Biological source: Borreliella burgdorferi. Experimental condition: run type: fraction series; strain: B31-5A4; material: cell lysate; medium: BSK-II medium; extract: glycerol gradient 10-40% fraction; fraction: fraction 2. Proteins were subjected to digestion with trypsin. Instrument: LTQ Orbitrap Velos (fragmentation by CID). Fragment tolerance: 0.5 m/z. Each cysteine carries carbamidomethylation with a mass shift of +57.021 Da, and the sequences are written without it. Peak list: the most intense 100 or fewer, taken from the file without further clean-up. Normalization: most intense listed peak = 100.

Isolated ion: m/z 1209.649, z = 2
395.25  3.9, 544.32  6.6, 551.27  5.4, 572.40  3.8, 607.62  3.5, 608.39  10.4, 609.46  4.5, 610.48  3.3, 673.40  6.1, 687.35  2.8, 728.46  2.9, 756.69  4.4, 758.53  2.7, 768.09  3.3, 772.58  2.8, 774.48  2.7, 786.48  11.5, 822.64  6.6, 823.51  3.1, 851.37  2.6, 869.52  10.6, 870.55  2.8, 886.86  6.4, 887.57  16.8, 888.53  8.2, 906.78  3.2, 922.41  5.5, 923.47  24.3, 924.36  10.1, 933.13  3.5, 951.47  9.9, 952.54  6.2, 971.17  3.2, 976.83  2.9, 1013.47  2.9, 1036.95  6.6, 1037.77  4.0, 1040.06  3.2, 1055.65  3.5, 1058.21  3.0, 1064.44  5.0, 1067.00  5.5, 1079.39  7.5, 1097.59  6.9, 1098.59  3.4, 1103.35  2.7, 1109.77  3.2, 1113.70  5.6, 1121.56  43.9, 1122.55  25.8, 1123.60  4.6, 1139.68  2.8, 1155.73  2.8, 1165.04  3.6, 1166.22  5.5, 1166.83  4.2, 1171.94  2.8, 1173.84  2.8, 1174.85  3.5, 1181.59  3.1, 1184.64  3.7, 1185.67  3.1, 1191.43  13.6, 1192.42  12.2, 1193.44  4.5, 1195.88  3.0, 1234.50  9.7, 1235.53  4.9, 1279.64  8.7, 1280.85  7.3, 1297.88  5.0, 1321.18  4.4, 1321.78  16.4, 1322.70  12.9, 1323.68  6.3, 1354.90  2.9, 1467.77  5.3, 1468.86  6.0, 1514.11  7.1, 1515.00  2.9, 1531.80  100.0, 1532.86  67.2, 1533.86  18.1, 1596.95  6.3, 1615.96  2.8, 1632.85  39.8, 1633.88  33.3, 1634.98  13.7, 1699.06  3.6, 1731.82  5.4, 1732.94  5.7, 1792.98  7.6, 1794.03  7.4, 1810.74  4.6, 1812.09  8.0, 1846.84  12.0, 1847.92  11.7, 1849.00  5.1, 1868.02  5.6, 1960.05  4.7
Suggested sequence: DMVLLDVTPLSLGIETLGGVM[Oxidation]TK (very high)
PTMs: oxidation on M21
Elemental formula: C106H184N24O35S2
Explained intensity: 66%
Cleavages seen: 14 of 22
Measured neutral mass: 2417.283 Da
Marked peaks: 395.25: y3 | 544.32: a5 | 551.27: y5 | 572.40: b5 | 608.39: y6 | 609.46: y6 isotope | 687.35: b6 | 758.53: a7 | 786.48: b7 | 869.52: b8-H2O | 870.55: b8-H2O isotope | 887.57: b8 | 888.53: b8 isotope | 951.47: y9 | 952.54: y9 isotope | 1064.44: y10 | 1097.59: b10 | 1098.59: b10 isotope | 1121.56: y11 | 1122.55: y11 isotope | 1184.64: b11 | 1185.67: b11 isotope | 1234.50: y12 | 1235.53: y12 isotope | 1279.64: b12-H2O | 1297.88: b12 | 1321.78: y13 | 1322.70: y13 isotope | 1354.90: b13 | 1467.77: b14 | 1468.86: b14 isotope | 1531.80: y15 | 1532.86: y15 isotope | 1596.95: b15 | 1632.85: y16 | 1633.88: y16 isotope | 1731.82: y17 | 1732.94: y17 isotope | 1792.98: b17-H2O | 1794.03: b17-H2O isotope | 1846.84: y18 | 1847.92: y18 isotope | 1868.02: b18 | 1960.05: y19